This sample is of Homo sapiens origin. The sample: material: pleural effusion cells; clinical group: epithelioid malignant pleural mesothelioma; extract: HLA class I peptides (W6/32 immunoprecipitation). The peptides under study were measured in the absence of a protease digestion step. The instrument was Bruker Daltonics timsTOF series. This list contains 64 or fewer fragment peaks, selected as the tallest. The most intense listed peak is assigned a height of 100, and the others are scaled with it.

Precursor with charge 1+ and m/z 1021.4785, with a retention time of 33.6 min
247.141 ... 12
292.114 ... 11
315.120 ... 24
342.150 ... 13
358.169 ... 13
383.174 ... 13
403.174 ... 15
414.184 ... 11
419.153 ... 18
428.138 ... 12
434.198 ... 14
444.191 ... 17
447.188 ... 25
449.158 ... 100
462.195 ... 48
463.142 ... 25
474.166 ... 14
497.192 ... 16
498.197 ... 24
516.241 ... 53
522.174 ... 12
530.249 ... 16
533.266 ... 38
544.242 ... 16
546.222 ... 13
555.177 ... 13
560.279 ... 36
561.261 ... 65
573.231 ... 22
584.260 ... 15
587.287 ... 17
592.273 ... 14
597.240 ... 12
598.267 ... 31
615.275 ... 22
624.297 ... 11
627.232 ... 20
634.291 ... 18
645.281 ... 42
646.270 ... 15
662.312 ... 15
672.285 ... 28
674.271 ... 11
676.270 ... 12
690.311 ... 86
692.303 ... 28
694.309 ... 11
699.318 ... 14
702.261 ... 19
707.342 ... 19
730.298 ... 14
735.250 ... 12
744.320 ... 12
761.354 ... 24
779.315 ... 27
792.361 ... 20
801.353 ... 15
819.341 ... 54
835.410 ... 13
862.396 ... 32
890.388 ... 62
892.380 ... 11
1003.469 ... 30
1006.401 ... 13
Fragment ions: y5 (560.279); y6 +F (707.342); y7 +Q (835.410); b3 +GEQ (315.120); b4 +F (462.195); b5 +V (561.261); b6 +E (690.311); b7 +E (819.341); b8 +A (890.388); b4-H2O (444.191); b5-NH3 (544.242); b6-H2O (672.285); b7-H2O (801.353); a4 (434.198); a5 (533.266); a6 (662.312); a8 (862.396); precursor-H2O (1003.469)
Candidate: GEQFVEEAL 0.99
Mods: none
Calculated mass: 1020.4764 Da
Mass error: -5.1 ppm
Matched intensity: 40%
Bond coverage: 7 of 8
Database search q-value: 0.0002
Protein's organism: Homo sapiens